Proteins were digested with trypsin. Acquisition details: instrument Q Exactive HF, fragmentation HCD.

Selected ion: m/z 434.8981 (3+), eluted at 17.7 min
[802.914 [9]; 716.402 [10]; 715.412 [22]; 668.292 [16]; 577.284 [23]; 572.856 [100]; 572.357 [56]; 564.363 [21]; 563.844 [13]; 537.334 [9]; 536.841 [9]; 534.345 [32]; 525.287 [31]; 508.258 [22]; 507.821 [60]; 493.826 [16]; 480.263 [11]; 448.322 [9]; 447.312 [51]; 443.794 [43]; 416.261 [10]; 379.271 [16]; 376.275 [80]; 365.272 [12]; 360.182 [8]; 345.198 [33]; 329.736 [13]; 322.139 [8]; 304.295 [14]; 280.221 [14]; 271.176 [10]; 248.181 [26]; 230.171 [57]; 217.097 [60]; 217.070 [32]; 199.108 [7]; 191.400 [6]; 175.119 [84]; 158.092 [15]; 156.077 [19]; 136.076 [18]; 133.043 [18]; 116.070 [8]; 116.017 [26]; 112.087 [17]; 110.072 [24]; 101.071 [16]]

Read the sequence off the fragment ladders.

At charge 3+, a precursor m/z of 434.8981 gives a neutral mass of 1301.672 Da.

The y series is read from the C-terminus and starts from water plus a proton (19.018):
y1 376.275: +357.257 = K(+229.16)
y2 447.312: +71.037 = A
y3 534.345: +87.033 = S
Last y ion to whole peptide (MH+): 768.33 = residues not identified by this step

b ladder, starting at 1.007 for a proton, read from the N-terminus:
b1 345.198: +344.191 = D with the terminal +229.16
b2 508.258: +163.060 = Y
b3 668.292: +160.034 = C(+57.02)

b 668.292 plus y 534.345 differs from the neutral mass plus two protons by 101.05 = T

The matching peptide is (+229.16)-DYC(+57.02)TSAK(+229.16); 1301.669 Da is its calculated mass.

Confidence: 0.98
Explained peaks:
  133.043 imm C(cam)
  136.076 imm Y
  230.171 intact tag
  345.198 b1
  376.275 y1
  447.312 y2
  480.263 a2
  508.258 b2
  534.345 y3
  668.292 b3